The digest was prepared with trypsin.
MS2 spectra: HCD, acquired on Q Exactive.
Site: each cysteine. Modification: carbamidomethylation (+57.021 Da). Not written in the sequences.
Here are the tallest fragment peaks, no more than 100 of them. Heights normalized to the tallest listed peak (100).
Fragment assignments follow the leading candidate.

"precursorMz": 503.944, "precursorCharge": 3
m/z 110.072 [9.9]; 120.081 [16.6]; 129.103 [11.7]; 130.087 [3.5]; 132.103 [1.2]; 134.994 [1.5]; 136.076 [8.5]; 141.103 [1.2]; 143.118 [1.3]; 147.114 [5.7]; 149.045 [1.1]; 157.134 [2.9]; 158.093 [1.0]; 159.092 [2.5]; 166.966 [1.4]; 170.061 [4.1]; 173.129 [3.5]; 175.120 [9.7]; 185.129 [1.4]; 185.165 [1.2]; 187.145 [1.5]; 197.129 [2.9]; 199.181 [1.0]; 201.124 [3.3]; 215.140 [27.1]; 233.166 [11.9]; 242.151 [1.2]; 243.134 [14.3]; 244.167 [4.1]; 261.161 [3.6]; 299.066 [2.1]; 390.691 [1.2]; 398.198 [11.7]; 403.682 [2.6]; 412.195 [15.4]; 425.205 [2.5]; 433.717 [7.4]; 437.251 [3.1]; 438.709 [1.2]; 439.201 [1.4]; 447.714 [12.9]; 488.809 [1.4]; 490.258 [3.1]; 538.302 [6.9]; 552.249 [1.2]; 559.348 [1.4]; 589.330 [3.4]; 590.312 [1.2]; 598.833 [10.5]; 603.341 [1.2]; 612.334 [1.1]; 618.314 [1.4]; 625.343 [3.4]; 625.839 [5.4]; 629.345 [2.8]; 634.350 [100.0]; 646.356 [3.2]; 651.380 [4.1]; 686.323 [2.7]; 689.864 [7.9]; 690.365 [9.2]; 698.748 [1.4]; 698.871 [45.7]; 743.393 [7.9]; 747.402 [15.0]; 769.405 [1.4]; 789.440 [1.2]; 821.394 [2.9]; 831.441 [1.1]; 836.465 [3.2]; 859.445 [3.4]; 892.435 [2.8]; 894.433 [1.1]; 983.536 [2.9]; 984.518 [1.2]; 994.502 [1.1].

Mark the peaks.
120.081 (imm(F)); 136.076 (imm(Y)); 158.093 (y_1-NH3); 175.120 (y_1); 215.140 (a_2); 242.151 (int. QL); 243.134 (b_2); 437.251 (y_3); 538.302 (y_4); 598.833 (y_10++); 625.343 (y_11-H2O++); 625.839 (y_11-NH3++); 634.350 (y_11++); 651.380 (y_5); 689.864 (y_12-H2O++); 690.365 (y_12-NH3++); 698.871 (y_12++); 836.465 (y_7); 859.445 (b_8); 983.536 (y_8)

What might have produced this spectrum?
LEAGRFGQLTYVR - 99%

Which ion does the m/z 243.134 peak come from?
Ion b_2 is the peak at m/z 243.134: the first 2 residues (LE), charge 1+.

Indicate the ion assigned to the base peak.
That's y_11++ at m/z 634.350, in other words the last 11 residues (AGRFGQLTYVR), charge 2+.

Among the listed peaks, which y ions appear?
y1, y3, y4, y5, y7, y8, y10, y11 and y12.

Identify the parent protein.
Elongation factor G, mitochondrial (Gfm1, Q8K0D5), residues 360 to 372.